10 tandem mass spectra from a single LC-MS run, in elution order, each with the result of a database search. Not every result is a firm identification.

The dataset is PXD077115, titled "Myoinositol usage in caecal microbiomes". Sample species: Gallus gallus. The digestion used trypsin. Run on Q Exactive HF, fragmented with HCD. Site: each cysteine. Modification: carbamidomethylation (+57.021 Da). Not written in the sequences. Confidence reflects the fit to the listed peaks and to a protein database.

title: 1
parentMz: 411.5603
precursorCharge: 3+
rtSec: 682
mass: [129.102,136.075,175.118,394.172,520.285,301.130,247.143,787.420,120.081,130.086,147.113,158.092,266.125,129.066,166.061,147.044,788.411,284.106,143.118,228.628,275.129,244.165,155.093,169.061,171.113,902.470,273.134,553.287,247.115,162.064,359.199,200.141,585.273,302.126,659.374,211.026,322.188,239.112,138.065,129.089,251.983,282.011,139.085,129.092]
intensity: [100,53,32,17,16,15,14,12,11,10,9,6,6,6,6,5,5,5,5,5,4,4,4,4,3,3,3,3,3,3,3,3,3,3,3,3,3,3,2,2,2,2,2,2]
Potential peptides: unassigned
Measured neutral mass: 1231.659 Da

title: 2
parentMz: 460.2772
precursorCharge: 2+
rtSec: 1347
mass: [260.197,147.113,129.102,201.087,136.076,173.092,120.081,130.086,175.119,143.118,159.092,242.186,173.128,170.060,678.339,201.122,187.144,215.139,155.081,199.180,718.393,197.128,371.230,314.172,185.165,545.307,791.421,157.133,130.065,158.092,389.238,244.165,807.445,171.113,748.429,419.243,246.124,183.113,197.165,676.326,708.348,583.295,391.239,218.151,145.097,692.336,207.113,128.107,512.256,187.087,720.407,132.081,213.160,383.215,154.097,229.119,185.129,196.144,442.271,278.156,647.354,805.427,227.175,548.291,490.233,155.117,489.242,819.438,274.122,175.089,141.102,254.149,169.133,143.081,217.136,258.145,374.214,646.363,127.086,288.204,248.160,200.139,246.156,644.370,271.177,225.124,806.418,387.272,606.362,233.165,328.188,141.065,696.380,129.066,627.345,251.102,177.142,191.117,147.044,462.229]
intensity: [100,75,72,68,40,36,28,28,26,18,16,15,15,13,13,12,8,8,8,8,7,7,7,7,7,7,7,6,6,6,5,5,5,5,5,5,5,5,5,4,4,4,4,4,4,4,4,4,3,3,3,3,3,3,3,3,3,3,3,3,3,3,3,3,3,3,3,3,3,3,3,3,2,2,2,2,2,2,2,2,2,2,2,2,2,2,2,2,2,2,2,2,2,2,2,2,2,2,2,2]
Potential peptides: no reliable match
Measured neutral mass: 918.540 Da

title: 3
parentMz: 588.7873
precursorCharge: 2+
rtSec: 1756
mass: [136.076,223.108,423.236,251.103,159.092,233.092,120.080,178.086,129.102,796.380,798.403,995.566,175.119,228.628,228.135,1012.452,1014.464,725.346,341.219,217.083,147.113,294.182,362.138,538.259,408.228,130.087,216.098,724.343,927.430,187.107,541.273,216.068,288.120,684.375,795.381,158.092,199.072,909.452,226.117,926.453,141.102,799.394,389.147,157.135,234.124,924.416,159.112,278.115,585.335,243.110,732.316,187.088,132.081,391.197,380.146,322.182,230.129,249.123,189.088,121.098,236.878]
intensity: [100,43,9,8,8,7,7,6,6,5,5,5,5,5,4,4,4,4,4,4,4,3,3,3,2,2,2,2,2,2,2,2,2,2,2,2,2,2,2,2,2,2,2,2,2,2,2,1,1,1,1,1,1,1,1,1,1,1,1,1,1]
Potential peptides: {"SYQNYLNFK": "90%"}
Mods: none
Monoisotopic mass: 1175.5611 Da
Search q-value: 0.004
Measured neutral mass: 1175.560 Da
Labelled peaks: 136.076: immonium Y; 223.108: a2; 251.103: b2; 233.092: b2-H2O; 120.080: immonium F; 129.102: y1-H2O; 228.135: int(LN); 1012.452: b8-H2O; 147.113: y1; 294.182: y2; 362.138: b3-NH3; 408.228: y3; 130.087: y1-NH3; 684.375: y5; 909.452: y7-NH3; 278.115: int(NY); 243.110: int(QN); 391.197: y3-NH3
Another precursor seems to contribute: YSEAWDTFR (2+), giving 175.119: y1; 380.146: b3; 423.236: y3; 538.259: y4; 724.343: y5; 795.381: y6

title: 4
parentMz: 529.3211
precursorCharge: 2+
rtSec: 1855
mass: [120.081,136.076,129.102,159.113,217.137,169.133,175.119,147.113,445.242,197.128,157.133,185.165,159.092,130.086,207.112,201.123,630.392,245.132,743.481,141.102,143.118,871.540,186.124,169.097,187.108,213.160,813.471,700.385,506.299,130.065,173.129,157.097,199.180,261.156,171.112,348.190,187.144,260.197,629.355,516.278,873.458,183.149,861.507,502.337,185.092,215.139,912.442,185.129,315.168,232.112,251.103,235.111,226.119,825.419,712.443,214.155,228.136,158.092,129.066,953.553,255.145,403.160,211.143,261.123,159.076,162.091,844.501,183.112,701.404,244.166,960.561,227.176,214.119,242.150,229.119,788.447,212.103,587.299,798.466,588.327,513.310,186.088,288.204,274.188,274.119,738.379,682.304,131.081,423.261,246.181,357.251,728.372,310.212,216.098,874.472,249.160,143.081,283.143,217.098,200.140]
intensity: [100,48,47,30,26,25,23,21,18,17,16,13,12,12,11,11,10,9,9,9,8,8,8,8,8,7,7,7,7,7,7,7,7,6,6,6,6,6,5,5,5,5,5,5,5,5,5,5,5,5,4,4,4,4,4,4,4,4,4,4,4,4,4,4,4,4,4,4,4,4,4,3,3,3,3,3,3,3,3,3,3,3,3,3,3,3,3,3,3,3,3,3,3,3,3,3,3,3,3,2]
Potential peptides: {"SVQIQTLLR": "80%"}
Measured neutral mass: 1056.628 Da
Labelled peaks: 159.113: a2; 175.119: y1; 630.392: y5; 743.481: y6; 871.540: y7; 169.097: b2-H2O; 187.108: b2; 502.337: y4; 315.168: b3; 158.092: y1-NH3; 288.204: y2

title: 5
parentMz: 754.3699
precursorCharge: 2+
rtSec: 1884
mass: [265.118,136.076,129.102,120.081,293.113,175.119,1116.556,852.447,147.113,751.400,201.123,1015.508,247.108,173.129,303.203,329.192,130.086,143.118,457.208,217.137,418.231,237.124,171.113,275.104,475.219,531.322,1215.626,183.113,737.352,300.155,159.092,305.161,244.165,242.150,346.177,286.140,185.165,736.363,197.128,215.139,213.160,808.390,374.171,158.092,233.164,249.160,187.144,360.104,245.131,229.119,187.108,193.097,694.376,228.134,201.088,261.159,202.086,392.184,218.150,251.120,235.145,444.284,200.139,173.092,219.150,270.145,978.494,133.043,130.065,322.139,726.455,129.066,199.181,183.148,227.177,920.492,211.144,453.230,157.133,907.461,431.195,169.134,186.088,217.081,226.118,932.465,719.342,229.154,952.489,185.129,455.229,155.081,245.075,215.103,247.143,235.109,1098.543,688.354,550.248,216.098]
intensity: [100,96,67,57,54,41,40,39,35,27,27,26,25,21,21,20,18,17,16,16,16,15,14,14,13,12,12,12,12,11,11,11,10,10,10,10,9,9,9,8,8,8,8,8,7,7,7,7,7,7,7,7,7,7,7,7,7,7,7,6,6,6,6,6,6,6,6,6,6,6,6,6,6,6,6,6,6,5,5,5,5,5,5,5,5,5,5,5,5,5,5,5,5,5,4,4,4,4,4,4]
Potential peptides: unidentified
Measured neutral mass: 1506.725 Da

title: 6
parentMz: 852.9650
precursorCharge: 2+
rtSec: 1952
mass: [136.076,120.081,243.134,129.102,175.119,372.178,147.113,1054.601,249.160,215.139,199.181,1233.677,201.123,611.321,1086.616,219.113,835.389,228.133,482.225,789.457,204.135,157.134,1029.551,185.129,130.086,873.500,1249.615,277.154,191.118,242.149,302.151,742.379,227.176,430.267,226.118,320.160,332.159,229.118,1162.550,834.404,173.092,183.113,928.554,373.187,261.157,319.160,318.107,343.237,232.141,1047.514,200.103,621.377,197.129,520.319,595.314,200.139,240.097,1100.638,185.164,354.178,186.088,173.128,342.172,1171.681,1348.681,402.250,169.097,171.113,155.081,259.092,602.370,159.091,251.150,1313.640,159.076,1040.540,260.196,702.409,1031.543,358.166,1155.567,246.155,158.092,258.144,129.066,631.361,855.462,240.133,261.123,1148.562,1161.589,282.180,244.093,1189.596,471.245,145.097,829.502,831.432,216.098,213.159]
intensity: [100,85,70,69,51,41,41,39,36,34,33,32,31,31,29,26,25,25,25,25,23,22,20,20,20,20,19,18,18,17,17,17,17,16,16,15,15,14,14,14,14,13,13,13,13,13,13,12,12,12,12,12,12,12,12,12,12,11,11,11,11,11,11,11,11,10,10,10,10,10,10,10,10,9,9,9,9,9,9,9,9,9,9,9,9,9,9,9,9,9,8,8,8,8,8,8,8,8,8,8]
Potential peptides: unidentified
Measured neutral mass: 1703.915 Da

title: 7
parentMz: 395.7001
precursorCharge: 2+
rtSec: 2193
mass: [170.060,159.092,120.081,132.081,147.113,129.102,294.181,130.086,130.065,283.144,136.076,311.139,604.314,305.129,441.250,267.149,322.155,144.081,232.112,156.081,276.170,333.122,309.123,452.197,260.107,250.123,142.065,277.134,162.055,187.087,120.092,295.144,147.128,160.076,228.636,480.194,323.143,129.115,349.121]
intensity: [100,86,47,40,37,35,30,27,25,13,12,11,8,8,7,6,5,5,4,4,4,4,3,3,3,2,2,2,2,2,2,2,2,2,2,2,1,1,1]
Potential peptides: no reliable match
Measured neutral mass: 789.386 Da

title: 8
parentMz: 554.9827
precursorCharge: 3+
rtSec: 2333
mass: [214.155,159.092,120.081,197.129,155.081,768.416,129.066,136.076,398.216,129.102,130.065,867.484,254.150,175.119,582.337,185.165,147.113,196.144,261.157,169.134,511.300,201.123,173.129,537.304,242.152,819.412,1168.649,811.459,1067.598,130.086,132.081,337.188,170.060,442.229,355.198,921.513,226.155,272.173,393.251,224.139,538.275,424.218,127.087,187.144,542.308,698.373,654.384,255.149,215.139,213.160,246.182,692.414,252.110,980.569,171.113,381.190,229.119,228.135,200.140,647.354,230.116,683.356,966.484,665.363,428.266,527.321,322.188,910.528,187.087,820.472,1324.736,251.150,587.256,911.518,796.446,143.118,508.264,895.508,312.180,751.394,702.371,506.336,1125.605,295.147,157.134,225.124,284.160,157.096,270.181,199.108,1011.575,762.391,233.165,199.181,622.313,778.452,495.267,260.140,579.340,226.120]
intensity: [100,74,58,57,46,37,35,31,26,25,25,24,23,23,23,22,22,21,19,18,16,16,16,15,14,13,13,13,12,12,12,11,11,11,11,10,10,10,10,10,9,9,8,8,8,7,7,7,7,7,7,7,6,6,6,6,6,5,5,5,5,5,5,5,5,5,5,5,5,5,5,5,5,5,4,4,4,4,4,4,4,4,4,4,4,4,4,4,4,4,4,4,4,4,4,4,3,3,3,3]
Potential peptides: unknown
Measured neutral mass: 1661.926 Da
Some peaks fit a peptide that may have been co-isolated: MNLNNLFGGYNGVPR (3+), giving 175.119: y1; 272.173: y2; 542.308: y5; 587.256: b5; 762.391: y7; 819.412: y8; 966.484: y9

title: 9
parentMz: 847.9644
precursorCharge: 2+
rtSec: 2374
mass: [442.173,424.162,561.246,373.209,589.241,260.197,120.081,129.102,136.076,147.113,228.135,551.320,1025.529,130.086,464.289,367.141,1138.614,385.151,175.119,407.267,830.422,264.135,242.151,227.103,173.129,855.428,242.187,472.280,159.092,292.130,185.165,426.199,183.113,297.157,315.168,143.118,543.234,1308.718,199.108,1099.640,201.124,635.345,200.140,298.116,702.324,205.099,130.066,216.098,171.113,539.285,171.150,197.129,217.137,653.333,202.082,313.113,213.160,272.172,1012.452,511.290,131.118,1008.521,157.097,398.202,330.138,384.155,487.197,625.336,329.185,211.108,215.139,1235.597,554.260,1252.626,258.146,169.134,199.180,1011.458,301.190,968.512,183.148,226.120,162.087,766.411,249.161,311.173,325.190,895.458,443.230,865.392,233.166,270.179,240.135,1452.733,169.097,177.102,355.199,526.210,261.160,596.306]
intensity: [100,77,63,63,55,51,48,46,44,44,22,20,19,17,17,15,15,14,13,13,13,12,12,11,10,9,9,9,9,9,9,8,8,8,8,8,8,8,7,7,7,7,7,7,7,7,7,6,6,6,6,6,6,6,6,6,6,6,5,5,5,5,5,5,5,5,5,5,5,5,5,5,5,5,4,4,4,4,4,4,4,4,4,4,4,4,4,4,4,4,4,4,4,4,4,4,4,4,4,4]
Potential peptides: no reliable match
Measured neutral mass: 1693.914 Da

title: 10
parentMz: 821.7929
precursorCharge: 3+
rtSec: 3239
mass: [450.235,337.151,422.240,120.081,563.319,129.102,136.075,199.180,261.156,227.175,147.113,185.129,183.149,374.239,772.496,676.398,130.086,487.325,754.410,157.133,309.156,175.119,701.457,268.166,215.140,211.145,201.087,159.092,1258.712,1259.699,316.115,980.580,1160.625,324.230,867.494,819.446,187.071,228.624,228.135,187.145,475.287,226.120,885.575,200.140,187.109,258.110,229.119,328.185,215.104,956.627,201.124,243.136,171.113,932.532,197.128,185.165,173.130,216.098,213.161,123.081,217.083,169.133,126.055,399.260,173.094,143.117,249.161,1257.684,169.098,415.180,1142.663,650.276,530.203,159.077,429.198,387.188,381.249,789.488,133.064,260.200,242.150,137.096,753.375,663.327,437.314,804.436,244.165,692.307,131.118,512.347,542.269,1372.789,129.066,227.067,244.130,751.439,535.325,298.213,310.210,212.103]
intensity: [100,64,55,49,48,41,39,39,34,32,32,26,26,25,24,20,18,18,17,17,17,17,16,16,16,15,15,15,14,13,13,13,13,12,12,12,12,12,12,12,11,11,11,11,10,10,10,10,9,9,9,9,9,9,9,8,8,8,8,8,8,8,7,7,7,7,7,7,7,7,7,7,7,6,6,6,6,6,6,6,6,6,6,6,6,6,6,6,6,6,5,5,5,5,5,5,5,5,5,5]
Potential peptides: no peptide assigned
Measured neutral mass: 2462.357 Da